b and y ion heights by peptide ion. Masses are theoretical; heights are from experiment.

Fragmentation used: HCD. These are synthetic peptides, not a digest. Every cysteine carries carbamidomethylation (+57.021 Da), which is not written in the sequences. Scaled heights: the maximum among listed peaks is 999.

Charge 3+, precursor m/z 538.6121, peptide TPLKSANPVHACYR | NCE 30
175.119 40 y1
199.108 120 b2
312.192 70 b3
338.182 20 y2
353.658 430 y5++
356.703 50 b7++
405.229 320 b8++
440.287 30 b4
451.719 170 y7++
454.764 30 b9++
498.213 80 y3
508.740 60 y8++
523.293 60 b10++
544.259 50 y9++
569.250 370 y4
587.775 350 y10++
598.356 20 b6
651.822 420 y11++
706.309 999 y5
708.364 200 y12++
712.399 320 b7
756.891 40 y13++
805.377 50 y6
902.430 130 y7
908.520 70 b9
1016.473 20 y8
1087.510 10 y9
1174.542 20 y10

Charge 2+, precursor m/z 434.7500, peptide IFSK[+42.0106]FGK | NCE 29
147.113 20 y1
204.134 70 y2
261.160 110 b2
333.186 20 b5++
351.203 320 y3
378.208 40 y6++
521.308 100 y4
608.340 999 y5
755.409 749 y6

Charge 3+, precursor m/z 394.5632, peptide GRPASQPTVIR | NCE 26
175.119 90 y1
214.130 70 b2
235.130 80 b5++
288.203 120 y2
293.190 440 y5++
299.159 100 b6++
382.220 230 b4
387.271 170 y3
469.252 250 b5
488.319 230 y4
585.372 999 y5
597.310 380 b6

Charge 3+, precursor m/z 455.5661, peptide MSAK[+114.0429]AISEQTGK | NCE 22
147.113 30 y1
204.134 30 y2
219.080 90 b2
266.631 20 b4++
290.117 10 b3
302.150 60 b5++
305.182 50 y3
325.161 90 y6++
358.692 100 b6++
381.703 50 y7++
402.208 50 b7++
417.222 20 y8++
433.241 80 y4
532.255 30 b4
538.291 100 y9++
562.283 170 y5
573.809 220 y10++
603.292 230 b5
617.325 450 y11++
649.315 999 y6
716.376 70 b6
762.399 100 y7
833.436 110 y8

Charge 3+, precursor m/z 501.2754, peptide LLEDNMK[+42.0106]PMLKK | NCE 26
147.113 90 y1
227.175 270 b2
275.208 60 y2
308.696 50 y5++
356.218 10 b3
388.292 30 y3
393.749 10 y6++
459.269 30 y7++
516.291 100 y8++
519.332 10 y4
573.804 170 y9++
585.288 10 b5
616.385 490 y5
638.325 999 y10++
694.867 589 y11++
716.328 60 b6
786.491 120 y6
917.531 40 y7
1031.574 30 y8
1146.601 10 y9

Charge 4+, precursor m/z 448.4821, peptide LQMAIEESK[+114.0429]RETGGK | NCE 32
147.113 180 y1
204.134 140 y2
242.150 559 b2
261.156 250 y3
324.177 30 y6++
362.203 180 y4
373.190 310 b3
444.228 290 b4
445.246 100 y7++
488.762 440 y8++
553.283 619 y9++
557.312 60 b5
617.805 999 y10++
647.347 110 y6
674.347 539 y11++
686.354 30 b6
709.865 589 y12++
715.359 30 b11++
775.386 40 y13++
889.485 30 y7
976.517 90 y8
1105.560 40 y9
1234.602 40 y10